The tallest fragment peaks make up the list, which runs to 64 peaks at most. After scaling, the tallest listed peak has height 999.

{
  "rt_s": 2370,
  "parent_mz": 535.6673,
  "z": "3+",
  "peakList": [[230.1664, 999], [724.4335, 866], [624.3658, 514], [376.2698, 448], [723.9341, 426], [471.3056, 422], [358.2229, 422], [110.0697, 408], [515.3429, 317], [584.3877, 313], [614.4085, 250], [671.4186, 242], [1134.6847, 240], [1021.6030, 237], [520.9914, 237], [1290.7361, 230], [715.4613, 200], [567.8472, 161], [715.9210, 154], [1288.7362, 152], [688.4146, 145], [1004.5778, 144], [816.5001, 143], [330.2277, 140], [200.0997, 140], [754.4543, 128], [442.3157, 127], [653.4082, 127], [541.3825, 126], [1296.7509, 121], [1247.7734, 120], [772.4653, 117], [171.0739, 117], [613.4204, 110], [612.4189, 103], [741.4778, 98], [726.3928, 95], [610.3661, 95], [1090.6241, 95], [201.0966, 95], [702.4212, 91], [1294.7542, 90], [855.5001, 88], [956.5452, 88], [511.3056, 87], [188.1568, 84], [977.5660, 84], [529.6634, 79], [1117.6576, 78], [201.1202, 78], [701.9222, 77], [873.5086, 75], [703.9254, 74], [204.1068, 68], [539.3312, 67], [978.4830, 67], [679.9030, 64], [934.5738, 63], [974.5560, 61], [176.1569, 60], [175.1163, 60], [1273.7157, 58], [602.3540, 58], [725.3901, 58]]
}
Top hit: [TMT6plex]-QILSTTTVRK[TMT6plex] 0.99
PTMs: a TMT 6/10/11-plex tag on the N-terminus and a TMT 6/10/11-plex tag on K10
Chemical formula: C65[13C]8H131N17[15N]2O20
Monoisotopic mass: 1604.0027 Da
Cleavages seen: 8 of 9
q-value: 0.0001
Protein: Vesicular glutamate transporter 2 (Slc17a6, Q8BLE7)
Location: 377-386
Protein's organism: Mus musculus
Precursor neutral mass: 1603.980 Da
Order taken from the database: V8-R9
Peak assignments: 376.2698 [y1] | 934.5738 [y6] | 1021.6030 [y7] | 511.3056 [y7++] | 1134.6847 [y8] | 567.8472 [y8++] | 1247.7734 [y9] | 358.2229 [b1] | 471.3056 [b2] | 584.3877 [b3] | 671.4186 [b4] | 772.4653 [b5] | 873.5086 [b6] | 974.5560 [b7] | 515.3429 [y2-NH3] | 613.4204 [y3-H2O] | 614.4085 [y3-NH3] | 715.4613 [y4-NH3] | 816.5001 [y5-NH3] | 1004.5778 [y7-NH3] | 1117.6576 [y8-NH3] | 653.4082 [b4-H2O] | 754.4543 [b5-H2O] | 855.5001 [b6-H2O] | 956.5452 [b7-H2O] | 330.2277 [a1] | 529.6634 [precursor-H2O+++] | 201.1202 [int LS] | 230.1664 [intact tag]
Likely also present: [TMT6plex]-VLVAQHDAYK[TMT6plex]/3 at m/z 534.64, with 442.3157 [b2] | 539.3312 [y2] | 541.3825 [b3] | 610.3661 [y3] | 612.4189 [b4] | 725.3901 [y4]

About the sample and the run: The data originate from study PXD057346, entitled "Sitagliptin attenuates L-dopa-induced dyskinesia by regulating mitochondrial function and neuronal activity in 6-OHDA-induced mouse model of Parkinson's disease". The sample was sourced from Mus musculus. Recorded for this sample: run type: fraction series; material: striatum; mixed conditions: vehicle + L-dopa and sitagliptin + L-dopa; fraction: fraction 01. The protease here was trypsin. Fragmentation: HCD; instrument: Orbitrap Exploris 240.